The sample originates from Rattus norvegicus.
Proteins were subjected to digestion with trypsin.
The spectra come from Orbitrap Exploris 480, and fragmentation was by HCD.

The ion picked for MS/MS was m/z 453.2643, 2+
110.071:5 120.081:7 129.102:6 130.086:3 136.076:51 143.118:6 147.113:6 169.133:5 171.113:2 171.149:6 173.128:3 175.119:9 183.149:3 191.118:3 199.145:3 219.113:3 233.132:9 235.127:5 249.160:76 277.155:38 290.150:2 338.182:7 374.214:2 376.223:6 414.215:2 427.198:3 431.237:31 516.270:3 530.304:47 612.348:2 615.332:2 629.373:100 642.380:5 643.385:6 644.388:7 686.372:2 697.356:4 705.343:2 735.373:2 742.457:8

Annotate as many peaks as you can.
m/z 175.119: y1 +R
m/z 374.214: y3 +AQ
m/z 431.237: y4 +G
m/z 530.304: y5 +V
m/z 629.373: y6 +V
m/z 742.457: y7 +I
m/z 277.155: b2 +YI
m/z 376.223: b3 +V
m/z 612.348: y6-NH3
m/z 249.160: a2
m/z 171.149: internal-VV-CO
m/z 199.145: internal-VV
m/z 136.076: imm Y

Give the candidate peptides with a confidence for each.
  YIVVGAQR: very strong, 99%

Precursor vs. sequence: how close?
Theory gives m/z 453.2638; the error is then +1.1 ppm.